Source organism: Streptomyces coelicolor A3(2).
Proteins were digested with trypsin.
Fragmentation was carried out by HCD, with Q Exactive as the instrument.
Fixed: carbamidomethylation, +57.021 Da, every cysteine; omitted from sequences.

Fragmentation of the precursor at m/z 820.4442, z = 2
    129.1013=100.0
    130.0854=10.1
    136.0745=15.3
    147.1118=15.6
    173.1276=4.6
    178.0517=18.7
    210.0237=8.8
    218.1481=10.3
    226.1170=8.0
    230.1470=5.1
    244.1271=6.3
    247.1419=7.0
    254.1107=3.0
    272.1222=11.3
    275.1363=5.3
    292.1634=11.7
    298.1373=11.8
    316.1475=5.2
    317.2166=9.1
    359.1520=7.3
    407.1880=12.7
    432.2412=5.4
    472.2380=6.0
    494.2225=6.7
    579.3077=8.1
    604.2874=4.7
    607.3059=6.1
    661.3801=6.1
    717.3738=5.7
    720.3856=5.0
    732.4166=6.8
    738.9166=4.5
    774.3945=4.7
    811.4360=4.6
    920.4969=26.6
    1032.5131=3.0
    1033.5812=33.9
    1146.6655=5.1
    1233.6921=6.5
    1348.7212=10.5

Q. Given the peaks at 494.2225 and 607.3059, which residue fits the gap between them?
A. Gap of 113.0834 observed, consistent with residue mass 113.0841 for leucine or isoleucine (L/I).

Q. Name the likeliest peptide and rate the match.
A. YKDSILTSATKDVAK
Estimated confidence: 99%

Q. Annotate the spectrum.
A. y1+ at 147.1118, y2+ at 218.1481, y3+ at 317.2166, y4+ at 432.2412, y6+ at 661.3801, y7+ at 732.4166, y9+ at 920.4969, y10+ at 1033.5812, y11+ at 1146.6655, y12+ at 1233.6921, y13+ at 1348.7212, y14++ at 738.9166, b2+ at 292.1634, b3+ at 407.1880, b4+ at 494.2225, b5+ at 607.3059, b6+ at 720.3856, y1-H2O+ at 129.1013, y1-NH3+ at 130.0854, b2-NH3+ at 275.1363, a5+ at 579.3077, p-H2O++ at 811.4360, internal TK at 230.1470, internal KD at 244.1271, internal DSI-H2O at 298.1373, internal DSI at 316.1475, Imm-Y at 136.0745

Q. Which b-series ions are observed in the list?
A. b2, b3, b4, b5 and b6.

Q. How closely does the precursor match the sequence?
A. Calculated m/z 820.4487 implies an error of -5.5 ppm.